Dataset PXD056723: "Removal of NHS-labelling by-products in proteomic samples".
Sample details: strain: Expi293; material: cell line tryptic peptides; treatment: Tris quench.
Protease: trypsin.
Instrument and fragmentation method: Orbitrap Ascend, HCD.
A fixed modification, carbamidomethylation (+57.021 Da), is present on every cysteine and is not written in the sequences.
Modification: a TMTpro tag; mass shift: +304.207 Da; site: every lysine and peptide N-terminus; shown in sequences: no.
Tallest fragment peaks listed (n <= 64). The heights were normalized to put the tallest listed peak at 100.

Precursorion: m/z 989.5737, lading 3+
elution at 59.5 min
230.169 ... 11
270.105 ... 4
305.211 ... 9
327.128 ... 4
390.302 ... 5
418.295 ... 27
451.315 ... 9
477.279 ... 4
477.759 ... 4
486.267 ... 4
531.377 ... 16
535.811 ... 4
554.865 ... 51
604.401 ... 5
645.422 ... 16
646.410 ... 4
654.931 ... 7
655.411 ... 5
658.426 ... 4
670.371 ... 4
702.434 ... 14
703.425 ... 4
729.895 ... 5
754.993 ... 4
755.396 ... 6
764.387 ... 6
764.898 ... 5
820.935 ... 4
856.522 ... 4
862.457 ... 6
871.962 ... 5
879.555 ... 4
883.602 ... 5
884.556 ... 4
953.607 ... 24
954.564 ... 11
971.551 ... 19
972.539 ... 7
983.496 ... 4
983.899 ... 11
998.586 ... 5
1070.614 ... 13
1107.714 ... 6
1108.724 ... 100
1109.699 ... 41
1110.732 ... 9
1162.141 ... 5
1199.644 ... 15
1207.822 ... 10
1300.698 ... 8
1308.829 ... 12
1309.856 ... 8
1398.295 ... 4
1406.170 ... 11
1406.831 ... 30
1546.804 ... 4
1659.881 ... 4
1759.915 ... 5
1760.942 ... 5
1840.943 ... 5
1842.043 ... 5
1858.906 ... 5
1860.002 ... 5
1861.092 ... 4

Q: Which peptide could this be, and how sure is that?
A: LLNGPGDVETGTSITVPQKK (prob. 99%)

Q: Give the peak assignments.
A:
451.315  y1
883.602  y2
1108.724  y4
554.865  y4++
1207.822  y5
604.401  y5++
1308.829  y6
654.931  y6++
754.993  y8++
884.556  y11++
998.586  y13++
418.295  b1
531.377  b2
645.422  b3
702.434  b4
856.522  b6
971.551  b7
1070.614  b8
1199.644  b9
1300.698  b10
1759.915  b15
646.410  y6-NH3++
390.302  a1
983.899  p-NH3+++
270.105  int PGD
327.128  int GPGD
305.211  tag ion

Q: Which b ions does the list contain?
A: b1, b2, b3, b4, b6, b7, b8, b9, b10 and b15.

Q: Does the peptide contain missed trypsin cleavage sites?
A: n = 1; after K19.

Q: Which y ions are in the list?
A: y1, y2, y4, y5, y6, y8, y11 and y13.